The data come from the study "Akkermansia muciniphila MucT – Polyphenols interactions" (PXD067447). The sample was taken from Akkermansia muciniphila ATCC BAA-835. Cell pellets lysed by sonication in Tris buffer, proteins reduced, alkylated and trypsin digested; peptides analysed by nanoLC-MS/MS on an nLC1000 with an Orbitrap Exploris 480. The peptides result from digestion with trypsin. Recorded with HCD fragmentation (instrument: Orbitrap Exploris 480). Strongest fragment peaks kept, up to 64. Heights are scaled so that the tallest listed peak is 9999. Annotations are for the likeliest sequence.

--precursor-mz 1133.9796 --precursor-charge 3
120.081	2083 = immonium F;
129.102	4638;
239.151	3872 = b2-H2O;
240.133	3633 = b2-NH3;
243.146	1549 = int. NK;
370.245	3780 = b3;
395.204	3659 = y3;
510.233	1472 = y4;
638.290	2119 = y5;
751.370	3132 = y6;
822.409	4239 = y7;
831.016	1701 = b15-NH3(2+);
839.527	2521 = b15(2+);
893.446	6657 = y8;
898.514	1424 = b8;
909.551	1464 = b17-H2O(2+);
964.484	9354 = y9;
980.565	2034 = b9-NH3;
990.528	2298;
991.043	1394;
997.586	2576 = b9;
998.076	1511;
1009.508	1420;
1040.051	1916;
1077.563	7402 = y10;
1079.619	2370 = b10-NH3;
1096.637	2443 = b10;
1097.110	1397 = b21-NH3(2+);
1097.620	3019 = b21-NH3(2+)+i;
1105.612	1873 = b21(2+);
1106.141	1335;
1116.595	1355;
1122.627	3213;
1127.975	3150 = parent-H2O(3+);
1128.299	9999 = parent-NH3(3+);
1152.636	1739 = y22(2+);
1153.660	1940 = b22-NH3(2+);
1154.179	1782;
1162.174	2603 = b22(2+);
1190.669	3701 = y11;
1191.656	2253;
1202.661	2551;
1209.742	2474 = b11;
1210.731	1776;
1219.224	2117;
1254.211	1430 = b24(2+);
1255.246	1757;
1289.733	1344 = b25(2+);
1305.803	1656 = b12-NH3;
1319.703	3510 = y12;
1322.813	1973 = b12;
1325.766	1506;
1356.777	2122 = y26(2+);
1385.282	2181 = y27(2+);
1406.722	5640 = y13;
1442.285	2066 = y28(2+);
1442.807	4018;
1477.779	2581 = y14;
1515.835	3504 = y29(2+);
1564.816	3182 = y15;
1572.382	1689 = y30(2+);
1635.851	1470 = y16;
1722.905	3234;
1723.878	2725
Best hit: QKLFNGPIVVLINKLSASASEILAAALQDYGR
Match confidence: fairly high, 90%
Modifications: none
Chemical formula: C154H255N41O45
Intensity explained: 76%
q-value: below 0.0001
Organism: Akkermansia muciniphila
Measured neutral mass: 3398.917 Da